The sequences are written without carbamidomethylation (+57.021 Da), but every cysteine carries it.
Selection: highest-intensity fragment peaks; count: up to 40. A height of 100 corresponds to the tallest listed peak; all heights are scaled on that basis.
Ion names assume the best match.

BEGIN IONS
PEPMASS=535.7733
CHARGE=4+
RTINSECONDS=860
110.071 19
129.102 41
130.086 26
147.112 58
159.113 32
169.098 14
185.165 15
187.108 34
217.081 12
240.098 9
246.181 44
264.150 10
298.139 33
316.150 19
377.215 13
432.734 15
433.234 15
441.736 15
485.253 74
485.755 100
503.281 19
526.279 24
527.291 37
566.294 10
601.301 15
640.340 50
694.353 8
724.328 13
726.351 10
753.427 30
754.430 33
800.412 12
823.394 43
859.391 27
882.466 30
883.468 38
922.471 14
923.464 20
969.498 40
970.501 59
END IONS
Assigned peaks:
527.29 y5
264.15 y5^2+
800.41 y17^2+
240.10 b2-NH3
110.07 imm. H
Matches:
* QQGQVAGARGPHGGPSQPTGPR	toss-up
Probable second peptide in the scan: VSELHQEVK (2+, m/z 534.79): y1 147.11, b2 187.11, y2 246.18, b3 316.15, y4 503.28, b5 566.29, y5 640.34, b6 694.35, y6 753.43, b7 823.39, y7 882.47, y8 969.50

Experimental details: The study's record names Homo sapiens and Mus musculus. Recorded for this sample: strain: C57BL/6; material: cerebellum; genotype: wild type; extract: whole tissue lysate (8 M urea); method: Orbitrap Exploris 480. Proteins were digested with trypsin. The fragmentation method was HCD.